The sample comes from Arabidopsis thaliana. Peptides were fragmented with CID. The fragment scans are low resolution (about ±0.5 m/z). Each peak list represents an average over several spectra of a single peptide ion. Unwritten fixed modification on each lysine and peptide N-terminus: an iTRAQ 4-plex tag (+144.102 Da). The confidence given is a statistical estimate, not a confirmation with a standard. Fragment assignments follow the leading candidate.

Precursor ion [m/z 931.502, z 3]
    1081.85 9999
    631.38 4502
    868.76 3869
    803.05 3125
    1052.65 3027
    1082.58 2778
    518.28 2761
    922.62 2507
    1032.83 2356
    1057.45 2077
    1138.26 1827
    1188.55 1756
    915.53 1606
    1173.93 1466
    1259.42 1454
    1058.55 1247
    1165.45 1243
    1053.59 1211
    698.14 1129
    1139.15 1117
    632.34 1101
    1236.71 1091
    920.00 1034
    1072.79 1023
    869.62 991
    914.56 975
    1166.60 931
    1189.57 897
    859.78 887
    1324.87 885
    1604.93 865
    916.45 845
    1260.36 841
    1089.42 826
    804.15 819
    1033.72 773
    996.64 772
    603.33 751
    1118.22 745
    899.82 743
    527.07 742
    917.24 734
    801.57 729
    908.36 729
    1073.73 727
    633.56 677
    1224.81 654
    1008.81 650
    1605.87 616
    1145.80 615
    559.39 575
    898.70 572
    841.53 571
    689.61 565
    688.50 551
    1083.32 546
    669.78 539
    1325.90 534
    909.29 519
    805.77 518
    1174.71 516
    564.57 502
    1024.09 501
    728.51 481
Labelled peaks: 559.39 is y5 | 688.50 is y6 | 801.57 is y7 | 915.53 is y8 | 1052.65 is y9 | 1236.71 is y11 | 698.14 is y13^2+ | 1604.93 is y15 | 803.05 is y15^2+ | 868.76 is y16^2+ | 1081.85 is y20^2+ | 1138.26 is y21^2+ | 1259.42 is y24^2+ | 518.28 is b4 | 631.38 is b5 | 841.53 is b7 | 1057.45 is b9 | 1188.55 is b10 | 996.64 is b18^2+ | 1224.81 is b22^2+ | 1024.09 is y19-18^2+ | 1072.79 is y20-18^2+ | 603.33 is a5 | 914.56 is a8 | 1173.93 is y22^2+ or b21^2+ | 632.34 is b5 M+1 | 916.45 is y8 M+1 | 1053.59 is y9 M+1 | 1058.55 is b9 M+1 | 1189.57 is b10 M+1 | 1605.87 is y15 M+1
Possible peptides:
1. MGNALPLTDMPLGTAIHNIEITLGR: 99%
Elemental formula: C119[13C]3H206N33[15N]O36S2
Source protein: Large ribosomal subunit protein uL2cz/uL2cy (rpl2-A, P56791)
Position in protein: 124-148
Species: Arabidopsis thaliana
Order taken from the database: G2-A4, P6-L7, T8-D9, P11-L12, G13-T14, A15-I16, I21-T22, L23-R25